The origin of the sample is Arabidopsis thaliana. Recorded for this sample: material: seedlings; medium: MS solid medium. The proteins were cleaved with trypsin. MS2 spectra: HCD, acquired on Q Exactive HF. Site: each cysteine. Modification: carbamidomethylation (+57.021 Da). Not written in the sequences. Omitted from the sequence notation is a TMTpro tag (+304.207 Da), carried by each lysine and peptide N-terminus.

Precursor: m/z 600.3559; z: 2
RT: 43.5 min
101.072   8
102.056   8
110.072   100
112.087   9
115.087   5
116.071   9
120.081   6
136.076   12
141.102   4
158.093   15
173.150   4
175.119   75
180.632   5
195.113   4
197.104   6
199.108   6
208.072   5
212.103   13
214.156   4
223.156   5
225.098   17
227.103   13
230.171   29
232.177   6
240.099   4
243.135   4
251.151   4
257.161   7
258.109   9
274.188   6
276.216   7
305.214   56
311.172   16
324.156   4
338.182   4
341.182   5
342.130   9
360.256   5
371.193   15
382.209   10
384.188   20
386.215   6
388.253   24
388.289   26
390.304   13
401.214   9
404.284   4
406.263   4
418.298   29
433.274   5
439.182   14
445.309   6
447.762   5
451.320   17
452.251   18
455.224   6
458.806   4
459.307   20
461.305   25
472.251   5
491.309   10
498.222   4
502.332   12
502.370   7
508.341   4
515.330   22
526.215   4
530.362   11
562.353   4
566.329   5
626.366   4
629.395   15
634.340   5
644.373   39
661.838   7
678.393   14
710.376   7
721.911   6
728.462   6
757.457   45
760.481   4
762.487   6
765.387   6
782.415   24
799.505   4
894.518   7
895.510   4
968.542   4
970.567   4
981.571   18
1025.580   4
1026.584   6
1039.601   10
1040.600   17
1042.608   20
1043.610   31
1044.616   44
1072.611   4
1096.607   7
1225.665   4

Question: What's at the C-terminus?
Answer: The residue is arginine (R).

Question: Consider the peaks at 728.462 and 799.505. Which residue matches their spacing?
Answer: gap=71.043; residue=alanine (A); residue mass=71.037

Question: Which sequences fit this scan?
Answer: LPNVAPER
How sure: 95%

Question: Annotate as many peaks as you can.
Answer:
y1+: 175.119
cleaved tag: 305.214
b1+: 418.298
y7+: 782.415
y3-NH3+: 384.188
y1-NH3+: 158.093
b3+: 629.395
a1+: 390.304
imm(R-NH3): 112.087
y3+: 401.214
imm(E): 102.056
y4-NH3+: 455.224
y7-NH3+: 765.387
b4+: 728.462
y4+: 472.251
b5+: 799.505

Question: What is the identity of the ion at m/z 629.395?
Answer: The peak at m/z 629.395 is the ion b3+, which here means the first 3 residues (LPN), charge 1+.

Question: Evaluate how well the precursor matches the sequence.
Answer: That is an error of -1.8 ppm, since the calculated m/z is 600.3570.

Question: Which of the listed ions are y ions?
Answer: y1, y3, y4 and y7.

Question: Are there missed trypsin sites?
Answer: It has none.